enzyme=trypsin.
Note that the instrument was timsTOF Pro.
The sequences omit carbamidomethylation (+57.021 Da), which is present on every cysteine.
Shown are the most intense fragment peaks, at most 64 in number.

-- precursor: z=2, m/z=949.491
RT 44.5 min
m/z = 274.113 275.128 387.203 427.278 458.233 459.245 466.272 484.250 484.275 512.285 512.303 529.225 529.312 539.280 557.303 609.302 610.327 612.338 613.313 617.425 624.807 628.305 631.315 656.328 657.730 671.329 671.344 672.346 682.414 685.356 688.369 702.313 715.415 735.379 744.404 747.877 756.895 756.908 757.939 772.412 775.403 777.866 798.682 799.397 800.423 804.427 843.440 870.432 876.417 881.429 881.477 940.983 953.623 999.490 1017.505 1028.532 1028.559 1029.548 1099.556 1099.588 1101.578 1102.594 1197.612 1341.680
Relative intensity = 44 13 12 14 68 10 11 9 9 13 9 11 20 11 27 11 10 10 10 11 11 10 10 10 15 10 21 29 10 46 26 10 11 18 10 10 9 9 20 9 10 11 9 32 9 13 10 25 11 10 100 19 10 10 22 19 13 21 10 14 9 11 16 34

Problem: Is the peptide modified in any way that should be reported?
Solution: The answer is no.

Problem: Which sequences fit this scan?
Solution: SWLAVNQAFPVSNTHVK, 99%

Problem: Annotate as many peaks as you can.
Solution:
274.113: b(2)
387.203: b(3)
458.233: b(4)
466.272: y(4)-H2O
484.275: y(4)
529.312: a(5)
557.303: b(5)
671.344: b(6)
685.356: y(6)
747.877: y(14)-NH3++
799.397: b(7)
804.427: y(15)-NH3++
870.432: b(8)
881.477: y(8)
940.983: precursor-NH3++
999.490: b(9)-H2O
1017.505: b(9)
1028.559: y(9)
1099.588: y(10)
1341.680: y(12)

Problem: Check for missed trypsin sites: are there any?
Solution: No missed cleavages.

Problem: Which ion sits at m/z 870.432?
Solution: m/z 870.432 is labelled b(8), which refers to the first 8 residues (SWLAVNQA), charge 1+.